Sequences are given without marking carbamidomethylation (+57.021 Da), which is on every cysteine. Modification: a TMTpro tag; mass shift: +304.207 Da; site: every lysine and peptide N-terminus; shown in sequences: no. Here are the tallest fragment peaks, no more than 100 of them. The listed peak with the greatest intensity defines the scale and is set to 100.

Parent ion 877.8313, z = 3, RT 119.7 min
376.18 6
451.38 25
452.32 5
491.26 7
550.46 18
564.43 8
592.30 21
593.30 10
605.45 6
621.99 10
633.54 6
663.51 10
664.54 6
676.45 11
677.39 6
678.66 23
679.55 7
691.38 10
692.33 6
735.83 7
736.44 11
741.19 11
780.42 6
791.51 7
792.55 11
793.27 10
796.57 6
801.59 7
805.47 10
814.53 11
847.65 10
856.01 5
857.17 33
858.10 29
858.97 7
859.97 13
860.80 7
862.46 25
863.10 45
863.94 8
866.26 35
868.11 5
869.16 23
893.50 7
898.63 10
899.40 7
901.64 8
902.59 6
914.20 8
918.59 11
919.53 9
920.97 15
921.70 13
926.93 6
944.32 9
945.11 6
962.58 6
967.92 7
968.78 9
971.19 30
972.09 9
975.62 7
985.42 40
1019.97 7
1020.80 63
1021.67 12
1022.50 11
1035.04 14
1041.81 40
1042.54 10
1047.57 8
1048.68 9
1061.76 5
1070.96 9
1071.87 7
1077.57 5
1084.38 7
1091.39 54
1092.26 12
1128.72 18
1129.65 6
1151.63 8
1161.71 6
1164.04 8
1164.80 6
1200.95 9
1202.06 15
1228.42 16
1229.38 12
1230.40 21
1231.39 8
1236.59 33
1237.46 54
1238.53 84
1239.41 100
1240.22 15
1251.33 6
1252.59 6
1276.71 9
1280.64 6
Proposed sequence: CVSELEEEKQQLVK 0.99
Mods: only the fixed ones; Elemental formula: C96[13C]21H198N22[15N]6O36S; Precursor mass error: -1.9 ppm; Intensity explained: 23%; Backbone bonds with an ion: 12 of 13; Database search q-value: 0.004; Protein match: Golgin subfamily B member 1 (GOLGB1, Q14789); Protein positions: 1964-1977
Marked peaks: 1091.39 b13²⁺ | 1041.81 b12²⁺ | 985.42 b11²⁺ | 857.17 b9²⁺ | 451.38 y1 | 550.46 y2 | 920.97 b10²⁺ | 1035.04 y12²⁺ | 676.45 y6²⁺ | 741.19 y7²⁺ | 663.51 y3 | 805.47 y8²⁺ | 901.64 y5-H2O | 1151.63 b7 | 564.43 b2 | 791.51 y4 | 893.50 b5 | 1084.38 y13²⁺ | 1280.64 b8 | 780.42 b4 | 452.32 y1 iso1

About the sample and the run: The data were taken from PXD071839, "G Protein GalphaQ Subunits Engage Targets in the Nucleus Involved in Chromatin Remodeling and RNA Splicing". Organism(s): Homo sapiens. Recorded for this sample: strain: HEK293A; material: cells; extract: streptavidin pulldown of biotinylated proteins; multiplexed conditions: Galphaq(Q209L)-TurboID, Galphaq(wild type)-TurboID, TurboID-CaaX control. Proteins were proteolysed with trypsin. Acquisition details: instrument Orbitrap Fusion, fragmentation CID. Fragment masses are of low resolution, good to about 0.5 m/z.